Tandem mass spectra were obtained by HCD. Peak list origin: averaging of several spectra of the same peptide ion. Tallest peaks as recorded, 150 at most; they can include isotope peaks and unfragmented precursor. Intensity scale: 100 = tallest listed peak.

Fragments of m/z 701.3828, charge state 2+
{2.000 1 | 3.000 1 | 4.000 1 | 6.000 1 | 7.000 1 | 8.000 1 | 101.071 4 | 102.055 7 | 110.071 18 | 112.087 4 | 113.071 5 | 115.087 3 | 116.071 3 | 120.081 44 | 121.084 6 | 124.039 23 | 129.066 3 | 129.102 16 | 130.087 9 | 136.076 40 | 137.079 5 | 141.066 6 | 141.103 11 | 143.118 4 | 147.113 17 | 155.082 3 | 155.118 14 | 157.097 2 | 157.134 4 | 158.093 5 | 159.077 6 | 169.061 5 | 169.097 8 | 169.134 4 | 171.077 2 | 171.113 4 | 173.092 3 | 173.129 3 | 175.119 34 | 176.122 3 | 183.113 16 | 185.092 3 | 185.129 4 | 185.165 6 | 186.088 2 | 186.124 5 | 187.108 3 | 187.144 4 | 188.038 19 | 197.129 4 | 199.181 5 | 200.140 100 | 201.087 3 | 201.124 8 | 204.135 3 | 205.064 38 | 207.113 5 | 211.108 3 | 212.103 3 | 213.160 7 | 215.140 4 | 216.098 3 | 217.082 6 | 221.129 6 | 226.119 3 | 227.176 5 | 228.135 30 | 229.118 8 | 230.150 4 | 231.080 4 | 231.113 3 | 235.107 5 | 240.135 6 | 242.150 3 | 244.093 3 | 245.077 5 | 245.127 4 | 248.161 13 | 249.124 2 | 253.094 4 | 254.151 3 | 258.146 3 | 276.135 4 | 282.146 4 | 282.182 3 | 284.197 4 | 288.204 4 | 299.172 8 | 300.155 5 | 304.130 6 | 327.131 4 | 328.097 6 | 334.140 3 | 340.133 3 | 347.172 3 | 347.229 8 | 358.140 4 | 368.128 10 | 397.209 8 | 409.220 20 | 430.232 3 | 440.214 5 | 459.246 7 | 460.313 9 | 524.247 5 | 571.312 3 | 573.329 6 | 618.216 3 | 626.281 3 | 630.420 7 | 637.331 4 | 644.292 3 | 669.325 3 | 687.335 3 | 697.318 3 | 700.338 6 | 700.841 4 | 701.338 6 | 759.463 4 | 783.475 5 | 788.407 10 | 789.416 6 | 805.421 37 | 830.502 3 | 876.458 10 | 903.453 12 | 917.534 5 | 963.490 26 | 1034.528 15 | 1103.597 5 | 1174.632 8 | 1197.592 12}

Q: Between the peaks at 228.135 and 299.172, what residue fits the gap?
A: The step is 71.037; alanine (A) has residue mass 71.037 and matches it.

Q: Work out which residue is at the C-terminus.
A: That is lysine (K).

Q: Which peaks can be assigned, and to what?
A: 147.113 y1 +K, 248.161 y2 +T, 347.229 y3 +V, 460.313 y4 +L, 630.420 y6 +GL, 759.463 y7 +E, 830.502 y8 +A, 917.534 y9 +S, 1103.597 y11 +GE, 1174.632 y12 +A, 228.135 b2 +NI, 299.172 b3 +A, 129.102 y1-H2O, 130.087 y1-NH3, 230.150 y2-H2O, 211.108 b2-NH3, 282.146 b3-NH3, 626.281 b7-NH3, 200.140 a2, 242.150 internal-IAG, 284.197 internal-GLL, 300.155 internal-EGL, 102.055 immonium E

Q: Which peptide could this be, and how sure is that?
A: NIAGESAEGLLVTK - firm, 99%

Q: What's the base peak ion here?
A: The ion a2 accounts for m/z 200.140: the first 2 residues (NI), charge 1+, minus CO.

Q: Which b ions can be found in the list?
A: b2 and b3.

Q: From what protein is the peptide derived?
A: Leu/Ile/Val-binding protein (livJ, P0AD96), residues 258 to 271.